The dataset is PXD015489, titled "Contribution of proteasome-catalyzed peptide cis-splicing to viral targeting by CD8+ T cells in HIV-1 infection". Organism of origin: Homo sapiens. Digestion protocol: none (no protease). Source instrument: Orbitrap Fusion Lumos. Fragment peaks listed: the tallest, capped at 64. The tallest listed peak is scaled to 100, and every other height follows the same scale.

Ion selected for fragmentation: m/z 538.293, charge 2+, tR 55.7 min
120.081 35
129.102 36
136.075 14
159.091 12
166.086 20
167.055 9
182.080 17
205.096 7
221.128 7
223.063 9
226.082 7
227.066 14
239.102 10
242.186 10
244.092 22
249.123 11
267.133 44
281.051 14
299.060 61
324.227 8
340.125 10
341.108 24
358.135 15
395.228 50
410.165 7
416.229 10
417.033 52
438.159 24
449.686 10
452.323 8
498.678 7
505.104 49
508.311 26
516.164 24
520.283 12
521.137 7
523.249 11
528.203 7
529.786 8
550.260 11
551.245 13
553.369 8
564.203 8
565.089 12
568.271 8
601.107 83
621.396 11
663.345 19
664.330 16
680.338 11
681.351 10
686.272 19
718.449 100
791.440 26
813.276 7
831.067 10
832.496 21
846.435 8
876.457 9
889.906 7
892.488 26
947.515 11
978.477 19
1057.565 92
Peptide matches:
1. QDNPLLKTF, probability 99%
PTMs: none
Monoisotopic mass: 1074.5710 Da
Bond coverage: 8 of 8
Neutral mass: 1074.571 Da
Order taken from the database: none
Interpreted peaks: 166.086 y1 +F, 267.133 y2 +T, 395.228 y3 +K, 508.311 y4 +L, 621.396 y5 +L, 718.449 y6 +P, 832.496 y7 +N, 947.515 y8 +D, 244.092 b2 +QD, 358.135 b3 +N, 568.271 b5 +PL, 681.351 b6 +L, 249.123 y2-H2O, 226.082 b2-H2O, 227.066 b2-NH3, 340.125 b3-H2O, 341.108 b3-NH3, 438.159 b4-NH3, 550.260 b5-H2O, 551.245 b5-NH3, 663.345 b6-H2O, 664.330 b6-NH3, 791.440 b7-H2O, 892.488 b8-H2O, 242.186 int LK, 324.227 int PLL, 452.323 int PLLK, 553.369 int PLLKT, 120.081 imm F